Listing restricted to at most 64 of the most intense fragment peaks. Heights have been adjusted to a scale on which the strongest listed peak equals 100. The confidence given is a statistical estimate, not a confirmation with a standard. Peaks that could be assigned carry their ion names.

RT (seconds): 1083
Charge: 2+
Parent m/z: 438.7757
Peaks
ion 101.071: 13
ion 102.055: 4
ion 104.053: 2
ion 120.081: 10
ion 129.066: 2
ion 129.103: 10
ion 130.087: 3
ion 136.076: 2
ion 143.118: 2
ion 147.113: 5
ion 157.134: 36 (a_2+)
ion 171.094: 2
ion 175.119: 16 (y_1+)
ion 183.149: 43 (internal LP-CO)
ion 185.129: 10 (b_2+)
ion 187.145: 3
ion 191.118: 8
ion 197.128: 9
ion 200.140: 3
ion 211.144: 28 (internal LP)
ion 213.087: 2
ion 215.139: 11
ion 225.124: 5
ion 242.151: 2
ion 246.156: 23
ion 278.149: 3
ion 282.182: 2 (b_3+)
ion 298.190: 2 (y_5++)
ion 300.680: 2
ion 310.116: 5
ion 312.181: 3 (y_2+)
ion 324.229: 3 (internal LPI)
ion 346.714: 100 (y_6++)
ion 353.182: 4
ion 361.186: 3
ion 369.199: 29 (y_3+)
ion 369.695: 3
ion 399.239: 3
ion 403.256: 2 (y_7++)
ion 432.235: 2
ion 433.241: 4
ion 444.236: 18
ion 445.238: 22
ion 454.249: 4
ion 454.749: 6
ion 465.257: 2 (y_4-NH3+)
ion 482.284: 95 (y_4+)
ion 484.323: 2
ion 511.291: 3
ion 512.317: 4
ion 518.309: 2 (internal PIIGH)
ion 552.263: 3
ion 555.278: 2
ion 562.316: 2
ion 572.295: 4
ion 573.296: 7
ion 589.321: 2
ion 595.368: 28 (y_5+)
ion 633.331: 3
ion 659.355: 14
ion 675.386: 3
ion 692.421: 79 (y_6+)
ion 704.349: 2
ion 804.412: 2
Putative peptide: ALPIIGHR
Probability correct: 0.99
Elemental formula: C40H69N13O9
Matched intensity: 66%
Taxon: Methanococcus maripaludis

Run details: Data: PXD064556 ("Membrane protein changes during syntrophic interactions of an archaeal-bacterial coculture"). Species listed for the study: Nitratidesulfovibrio vulgaris str. Hildenborough and Methanococcus maripaludis S2. Experimental condition: treatment: monoculture; material: whole cells; medium: CCMA medium, anaerobic, 37 °C; time: stationary phase. enzyme=trypsin. Precursors were fragmented using HCD; instrument: Orbitrap Exploris 480.